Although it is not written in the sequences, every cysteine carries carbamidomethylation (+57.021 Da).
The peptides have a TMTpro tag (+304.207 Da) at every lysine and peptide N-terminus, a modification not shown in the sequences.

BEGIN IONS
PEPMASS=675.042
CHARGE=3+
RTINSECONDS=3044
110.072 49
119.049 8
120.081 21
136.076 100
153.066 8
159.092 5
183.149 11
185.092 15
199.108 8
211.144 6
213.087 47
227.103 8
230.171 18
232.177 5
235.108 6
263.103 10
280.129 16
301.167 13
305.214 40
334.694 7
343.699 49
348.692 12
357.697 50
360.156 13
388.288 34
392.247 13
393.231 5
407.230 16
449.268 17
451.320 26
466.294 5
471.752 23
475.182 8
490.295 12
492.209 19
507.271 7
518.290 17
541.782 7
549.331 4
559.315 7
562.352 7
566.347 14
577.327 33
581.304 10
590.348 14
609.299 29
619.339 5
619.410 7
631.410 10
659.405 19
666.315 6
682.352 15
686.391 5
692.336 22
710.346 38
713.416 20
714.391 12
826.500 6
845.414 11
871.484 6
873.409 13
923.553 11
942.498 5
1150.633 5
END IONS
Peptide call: GQSHVEASPLFDK [99%]
Modifications: only the fixed ones
Formula: C78[13C]14H145N19[15N]4O27
Calculated mass: 2022.1031 Da
Bond coverage: 11 of 12
Measured neutral mass: 2022.104 Da
Order not shown by the fragments: G1-Q2
Marked peaks: 451.320 is y1; 566.347 is y2; 713.416 is y3; 826.500 is y4; 923.553 is y5; 490.295 is b2; 577.327 is b3; 714.391 is b4; 357.697 is b4²⁺; 407.230 is b5²⁺; 942.498 is b6; 471.752 is b6²⁺; 507.271 is b7²⁺; 559.315 is b3-H2O; 348.692 is b4-H2O²⁺; 541.782 is b8-H2O²⁺; 549.331 is a3; 686.391 is a4; 110.072 is immonium H; 120.081 is immonium F; 305.214 is intact tag
Looks chimeric with: SGCTYPEKPDFN/3 at m/z 675.01, with 280.129 is y2; 449.268 is b2; 492.209 is y4; 609.299 is b3; 710.346 is b4; 873.409 is b5

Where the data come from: Taxon: Arabidopsis thaliana. Conditions of this sample: material: seedlings; medium: MS solid medium. Digestion was done with trypsin. Spectra from Q Exactive HF, fragmentation method HCD.